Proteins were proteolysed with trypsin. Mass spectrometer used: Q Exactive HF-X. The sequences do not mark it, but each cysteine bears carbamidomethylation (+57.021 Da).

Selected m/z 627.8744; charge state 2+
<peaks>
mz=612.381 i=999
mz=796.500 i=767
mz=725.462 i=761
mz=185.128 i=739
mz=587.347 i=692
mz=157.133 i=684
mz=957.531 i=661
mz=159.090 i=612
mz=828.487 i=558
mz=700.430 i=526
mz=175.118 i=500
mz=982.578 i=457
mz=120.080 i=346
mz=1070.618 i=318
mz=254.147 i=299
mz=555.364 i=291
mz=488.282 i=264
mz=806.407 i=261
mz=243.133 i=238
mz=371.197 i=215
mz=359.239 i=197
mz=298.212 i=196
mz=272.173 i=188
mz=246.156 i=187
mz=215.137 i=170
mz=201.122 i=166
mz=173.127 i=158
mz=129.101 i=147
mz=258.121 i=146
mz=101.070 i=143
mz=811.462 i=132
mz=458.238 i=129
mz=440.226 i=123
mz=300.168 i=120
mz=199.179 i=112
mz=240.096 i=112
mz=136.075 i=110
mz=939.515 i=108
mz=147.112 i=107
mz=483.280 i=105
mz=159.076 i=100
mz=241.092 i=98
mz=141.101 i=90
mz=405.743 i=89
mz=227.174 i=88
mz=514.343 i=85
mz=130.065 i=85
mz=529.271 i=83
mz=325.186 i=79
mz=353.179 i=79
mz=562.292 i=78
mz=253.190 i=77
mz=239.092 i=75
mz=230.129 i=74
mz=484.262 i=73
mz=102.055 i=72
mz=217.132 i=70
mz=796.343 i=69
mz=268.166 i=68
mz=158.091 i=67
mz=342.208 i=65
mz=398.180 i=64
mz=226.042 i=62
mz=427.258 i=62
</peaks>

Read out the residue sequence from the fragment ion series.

The precursor ion (m/z 627.8744, charge 2+) has a neutral mass of 1253.734 Da.

For the y series, read from the C-terminus and start from water plus a proton (19.018):
y1 175.118: +156.100 = R
y2 246.156: +71.038 = A
y3 359.239: +113.083 = L/I
y4 488.282: +129.043 = E
y5 587.347: +99.065 = V
y6 700.430: +113.083 = L/I
y7 828.487: +128.057 = Q
y8 957.531: +129.044 = E
y9 1070.618: +113.087 = L/I
Delta (MH+ - last y): 184.12 = a gap that could be A + L/I

b series | from N-terminus | start H+ (1.007):
b2 185.128: +184.121 = a gap that could be A + L/I
b3 298.212: +113.084 = L/I
b4 427.258: +129.046 = E

From these steps alone: <gap 184.121>LEQLVELAR. Leu and Ile weigh the same, so both are written L.

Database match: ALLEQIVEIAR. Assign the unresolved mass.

184.121: AL, 184.121 by calculation
Peptide mass: 1253.734 Da (calculated).

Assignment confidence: 0.99
Fragment annotation: 101.070 -> immonium Q | 102.055 -> immonium E | 157.133 -> a2 | 158.091 -> y1-NH3 | 175.118 -> y1 | 185.128 -> b2 | 199.179 -> LL-CO internal | 215.137 -> LE-CO internal | 227.174 -> LL internal | 243.133 -> LE internal | 246.156 -> y2 | 298.212 -> b3 | 342.208 -> y3-NH3 | 359.239 -> y3 | 405.743 -> y7-H2O++ | 427.258 -> b4 | 488.282 -> y4 | 587.347 -> y5 | 700.430 -> y6 | 811.462 -> y7-NH3 | 828.487 -> y7 | 939.515 -> y8-H2O | 957.531 -> y8 | 1070.618 -> y9